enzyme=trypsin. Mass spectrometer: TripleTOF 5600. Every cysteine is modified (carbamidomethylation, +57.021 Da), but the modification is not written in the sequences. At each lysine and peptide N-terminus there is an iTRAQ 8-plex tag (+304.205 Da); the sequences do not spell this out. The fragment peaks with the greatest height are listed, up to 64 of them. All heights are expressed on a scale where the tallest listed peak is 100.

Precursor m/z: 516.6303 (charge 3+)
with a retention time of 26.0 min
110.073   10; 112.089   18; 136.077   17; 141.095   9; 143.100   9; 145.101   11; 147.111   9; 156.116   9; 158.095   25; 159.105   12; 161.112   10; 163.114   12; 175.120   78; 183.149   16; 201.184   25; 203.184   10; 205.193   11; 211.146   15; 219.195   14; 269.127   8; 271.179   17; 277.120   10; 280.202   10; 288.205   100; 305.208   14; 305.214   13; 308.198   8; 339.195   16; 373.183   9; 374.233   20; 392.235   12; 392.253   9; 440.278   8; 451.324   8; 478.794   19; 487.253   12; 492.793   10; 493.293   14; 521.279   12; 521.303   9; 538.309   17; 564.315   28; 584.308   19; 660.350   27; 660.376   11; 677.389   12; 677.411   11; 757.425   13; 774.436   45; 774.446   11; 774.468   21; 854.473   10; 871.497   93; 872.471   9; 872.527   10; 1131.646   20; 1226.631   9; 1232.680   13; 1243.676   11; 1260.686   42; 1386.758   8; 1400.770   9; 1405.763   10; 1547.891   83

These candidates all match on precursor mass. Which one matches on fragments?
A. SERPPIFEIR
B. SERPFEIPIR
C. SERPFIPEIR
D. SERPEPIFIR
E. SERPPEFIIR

A. Count the b and y ions that match: 11 for A, 8 for B, 9 for C, 8 for D and 8 for E.

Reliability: confident
Peak labels: y1 175.12 | y2 288.21 | y4 564.32 | b2 521.28 | b3 677.39 | b3 2+ 339.20 | b4 774.45 | b5 871.50 | b6 2+ 492.79 | b7 1131.65 | b8 1260.69 | y1-NH3 158.10 | y2-NH3 271.18 | y5-NH3 660.38 | b3-NH3 660.35 | b4-NH3 757.43 | b5-NH3 854.47 | b8-NH3 1243.68 | a2 493.29 | precursor 1547.89 | internal-PI-CO 183.15 | internal-PI 211.15 | internal-FE 277.12 | internal-PPI 308.20 | internal-PIFE 487.25 | internal-PPIFE 584.31 | immonium R-NH3 112.09 | intact tag 305.21